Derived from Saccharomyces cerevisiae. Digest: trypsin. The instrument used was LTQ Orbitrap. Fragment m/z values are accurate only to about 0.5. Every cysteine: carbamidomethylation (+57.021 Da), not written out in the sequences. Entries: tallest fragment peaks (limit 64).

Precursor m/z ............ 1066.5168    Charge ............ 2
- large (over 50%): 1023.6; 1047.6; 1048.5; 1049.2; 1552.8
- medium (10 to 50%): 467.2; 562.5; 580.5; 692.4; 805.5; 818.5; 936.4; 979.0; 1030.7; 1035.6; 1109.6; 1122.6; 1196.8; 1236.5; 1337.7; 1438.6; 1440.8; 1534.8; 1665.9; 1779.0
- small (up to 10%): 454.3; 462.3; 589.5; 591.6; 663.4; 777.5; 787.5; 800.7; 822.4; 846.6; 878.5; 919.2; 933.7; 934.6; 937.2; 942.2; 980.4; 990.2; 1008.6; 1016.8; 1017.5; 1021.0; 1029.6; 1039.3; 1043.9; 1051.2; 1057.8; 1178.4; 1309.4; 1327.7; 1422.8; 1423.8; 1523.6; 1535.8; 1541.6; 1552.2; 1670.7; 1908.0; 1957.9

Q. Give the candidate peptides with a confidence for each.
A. HSELINTTNVSMLTETGER
Match confidence: 0.99

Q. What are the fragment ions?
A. 462.3 y4; 467.2 b4; 562.5 b5-H2O; 580.5 b5; 692.4 y6; 777.5 b7-H2O; 787.5 y7-H2O; 805.5 y7; 878.5 b8-H2O; 936.4 y8; 1023.6 y9; 1057.8 p-H2O²⁺; 1109.6 b10; 1122.6 y10; 1196.8 b11; 1327.7 b12; 1337.7 y12; 1422.8 b13-H2O; 1423.8 b13-NH3; 1440.8 b13; 1534.8 y14-H2O; 1552.8 y14; 1665.9 y15; 1779.0 y16; 1908.0 y17; 1957.9 b18

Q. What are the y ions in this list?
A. y4, y6, y7, y8, y9, y10, y12, y14, y15, y16 and y17.

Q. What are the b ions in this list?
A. b4, b5, b10, b11, b12, b13 and b18.

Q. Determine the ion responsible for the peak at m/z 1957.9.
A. The signal at m/z 1957.9 corresponds to b18, namely the first 18 residues (HSELINTTNVSMLTETGE), charge 1+.

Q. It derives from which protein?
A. U3 small nucleolar RNA-associated protein 10 (UTP10, P42945), residues 472 to 490.